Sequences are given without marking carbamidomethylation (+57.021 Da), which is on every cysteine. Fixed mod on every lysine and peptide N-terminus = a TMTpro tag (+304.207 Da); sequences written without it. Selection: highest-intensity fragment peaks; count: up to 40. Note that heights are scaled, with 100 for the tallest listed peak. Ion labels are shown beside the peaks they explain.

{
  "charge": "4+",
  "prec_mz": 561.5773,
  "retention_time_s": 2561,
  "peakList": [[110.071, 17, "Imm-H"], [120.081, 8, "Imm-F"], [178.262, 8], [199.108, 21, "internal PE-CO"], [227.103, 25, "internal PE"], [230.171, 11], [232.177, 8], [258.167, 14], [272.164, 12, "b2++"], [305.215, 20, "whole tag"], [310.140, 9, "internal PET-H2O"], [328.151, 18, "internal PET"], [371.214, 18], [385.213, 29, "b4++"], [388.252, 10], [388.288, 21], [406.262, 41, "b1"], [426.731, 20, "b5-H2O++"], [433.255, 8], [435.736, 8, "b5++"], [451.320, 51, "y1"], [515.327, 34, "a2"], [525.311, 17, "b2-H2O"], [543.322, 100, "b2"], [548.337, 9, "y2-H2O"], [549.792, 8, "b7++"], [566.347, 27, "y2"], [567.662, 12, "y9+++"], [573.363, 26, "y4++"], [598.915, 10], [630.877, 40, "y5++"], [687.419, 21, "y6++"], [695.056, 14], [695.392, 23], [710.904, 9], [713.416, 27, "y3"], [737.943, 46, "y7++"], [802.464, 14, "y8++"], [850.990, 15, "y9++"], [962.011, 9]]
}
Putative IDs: {"THPETLDKFDK": 0.99}
Modifications: only the fixed ones; Share of listed intensity explained: 81%; Cleavages seen: 10 of 10; Protein match: Myoglobin (Mb, P04247); Protein's organism: Mus musculus

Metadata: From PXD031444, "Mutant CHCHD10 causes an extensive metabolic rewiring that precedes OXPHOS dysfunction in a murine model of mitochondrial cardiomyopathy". Taxonomy: Mus musculus. Conditions of this sample: material: heart. The sample was digested using trypsin. The instrument in this experiment was Orbitrap Fusion Lumos; ions were fragmented by HCD.